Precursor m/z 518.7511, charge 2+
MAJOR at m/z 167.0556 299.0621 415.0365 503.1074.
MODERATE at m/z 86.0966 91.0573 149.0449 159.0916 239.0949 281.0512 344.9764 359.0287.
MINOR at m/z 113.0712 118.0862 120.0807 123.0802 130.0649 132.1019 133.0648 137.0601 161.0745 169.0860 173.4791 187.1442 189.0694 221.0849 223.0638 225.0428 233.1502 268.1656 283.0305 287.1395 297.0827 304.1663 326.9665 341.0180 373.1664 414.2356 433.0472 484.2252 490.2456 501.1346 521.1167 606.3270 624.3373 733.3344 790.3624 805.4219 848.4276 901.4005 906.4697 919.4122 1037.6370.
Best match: GMASSIWWV (75%); alternatively GMASSLWWV (10%)
Mass alone cannot separate the I and L versions.
Precursor neutral mass: 1035.488 Da
Explained peaks under the best match:
118.0862: y1
304.1663: y2
490.2456: y3
848.4276: y7
189.0694: b2
733.3344: b7
919.4122: b8
901.4005: b8-18
161.0745: a2
86.0966: imm(L/I)
159.0916: imm(W)

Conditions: The sample was sourced from Homo sapiens. Sample conditions: run type: fraction series; strain: SK-N-MC expressing HLA-A*02:01; material: cells; health: Ewing sarcoma; treatment: untreated; extract: HLA class I peptides (bb7.2 immunoprecipitation); fraction: 3. The analysis was done without digesting the sample with a protease. The measurements were made on Orbitrap Fusion.